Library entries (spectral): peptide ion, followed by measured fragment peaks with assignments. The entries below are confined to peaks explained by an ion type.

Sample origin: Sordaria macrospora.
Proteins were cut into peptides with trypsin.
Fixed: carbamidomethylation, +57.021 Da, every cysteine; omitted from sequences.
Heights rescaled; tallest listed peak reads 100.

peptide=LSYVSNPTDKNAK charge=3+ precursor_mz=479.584
130.0862/3 "y1-NH3"
136.0756/51 "imm. Y"
147.1132/5 "y1"
173.1284/29 "a2"
187.1082/3 "internal VS"
201.1232/17 "b2"
202.0823/8 "internal SN"
223.1077/29 "internal SY-CO"
235.1438/41 "internal YV-CO"
251.1031/29 "internal SY"
263.1392/12 "internal YV"
314.1359/4 "internal PTD"
332.1929/6 "y3"
346.1758/4 "b3-H2O"
350.1710/11 "internal SYV"
378.2047/2 "y7-H2O++"
435.7205/5 "y8-NH3++"
442.2308/5 "internal PTDK"
444.2320/6 "y8++"
460.2860/11 "y4"
537.2801/9 "y10++"
556.2742/5 "internal PTDKN"
575.3130/8 "y5"
627.3044/6 "internal PTDKNA"
662.3312/15 "y12++"
676.3555/8 "y6"
755.4022/8 "y7-H2O"
756.3954/3 "y7-NH3"
773.4139/100 "y7"
870.4373/3 "y8-NH3"
887.4540/16 "y8"
957.4664/15 "y9-NH3"
974.4904/81 "y9"
1073.5485/7 "y10"
1236.6243/12 "y11"
Probability: 99%

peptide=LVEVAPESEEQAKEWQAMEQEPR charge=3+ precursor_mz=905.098
201.1231/14 "internal VE-CO"
213.1597/86 "b2"
229.1181/26 "internal VE"
272.1710/60 "y2"
300.1552/17 "internal EVA"
342.2017/86 "b3"
399.2258/11 "internal VEVA"
441.2715/25 "b4"
512.3080/12 "b5"
529.2732/17 "y4"
572.2185/12 "internal PESEE"
658.3163/21 "y5"
789.3555/25 "y6"
860.3922/54 "y7"
899.4143/14 "precursor-NH3+++"
988.4478/19 "y8"
1101.4985/77 "y18++"
1137.0233/33 "y19++"
1174.5288/63 "y9"
1186.5342/14 "y20++"
1187.0424/38 "y20++ M+1"
1242.5675/18 "y21-NH3++"
1303.5759/71 "y10"
1431.6691/39 "y11"
1502.7103/22 "y12"
1975.8877/100 "y16"
2184.9473/39 "y18-NH3"
2254.9766/17 "y19-H2O"
Probability: 99%

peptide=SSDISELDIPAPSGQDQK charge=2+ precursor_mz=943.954
201.1230/3 "internal IS"
217.0814/3 "internal SE"
272.0874/6 "b3-H2O"
290.0978/14 "b3"
330.1654/3 "internal ISE"
375.1871/6 "a4"
403.1821/7 "b4"
445.1923/7 "internal DISE"
472.2019/2 "b5-H2O"
485.1988/6 "internal PSGQD"
490.2148/3 "b5"
575.2788/3 "y5"
601.2450/7 "b6-H2O"
619.2565/6 "b6"
714.3328/4 "b7-H2O"
732.3406/5 "b7"
741.3495/3 "y7-H2O"
742.3344/3 "y7-NH3"
759.3627/44 "y7"
829.3568/6 "b8-H2O"
830.3983/6 "y8"
847.3677/11 "b8"
909.4449/4 "y9-H2O"
910.4268/2 "y9-NH3"
927.4515/100 "y9"
960.4475/3 "b9"
1040.5381/17 "y10"
1155.5647/15 "y11"
1268.6447/10 "y12"
1397.6875/3 "y13"
1484.7205/8 "y14"
Probability: 99%

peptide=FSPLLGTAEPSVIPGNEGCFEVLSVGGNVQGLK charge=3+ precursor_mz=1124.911
317.2186/15 "y3"
398.1681/11 "internal PGNE"
445.2825/11 "y4"
544.3419/6 "y5"
558.3307/8 "b5"
615.2166/7 "internal PGNEGC"
658.3812/7 "y6"
698.3791/6 "b7-H2O"
715.4097/26 "y7"
755.3947/7 "y8-NH3"
769.4215/16 "b8-H2O"
772.4314/100 "y8"
787.4362/8 "b8"
871.4979/27 "y9"
898.4679/19 "b9-H2O"
916.4761/38 "b9"
958.5320/73 "y10"
1071.6130/53 "y11"
1170.6854/11 "y12"
1171.6787/11 "y12 M+1"
1181.6310/10 "b12-H2O"
1199.6355/8 "b12"
1294.6993/9 "b13-H2O"
1295.7123/11 "b13-H2O M+1"
1299.7338/11 "y13"
1312.7158/16 "b13"
1313.7095/23 "b13 M+1"
2060.9983/84 "y20"
Probability: 99%

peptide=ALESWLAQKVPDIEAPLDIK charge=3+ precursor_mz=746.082
157.1334/27 "a2"
159.0913/5 "imm. W"
185.1284/20 "b2"
200.1032/5 "internal AQ"
213.0869/12 "internal PD"
257.1607/5 "internal QK"
260.1969/11 "y2"
314.1692/5 "b3"
326.1702/17 "internal PDI"
328.1964/6 "internal AQK"
427.2672/7 "internal AQKV"
441.2825/6 "internal LAQK"
455.2118/6 "internal PDIE"
526.2493/10 "internal PDIEA"
569.2695/9 "b5-H2O"
585.3605/35 "y5"
587.2809/7 "b5"
656.3970/19 "y6"
700.3636/8 "b6"
771.3995/5 "b7"
785.4438/10 "y7"
898.5217/9 "y8"
1013.5475/9 "y9"
1027.5527/5 "b9"
1110.6077/100 "y10"
1126.6222/15 "b10"
1209.6704/9 "y11"
Probability: 99%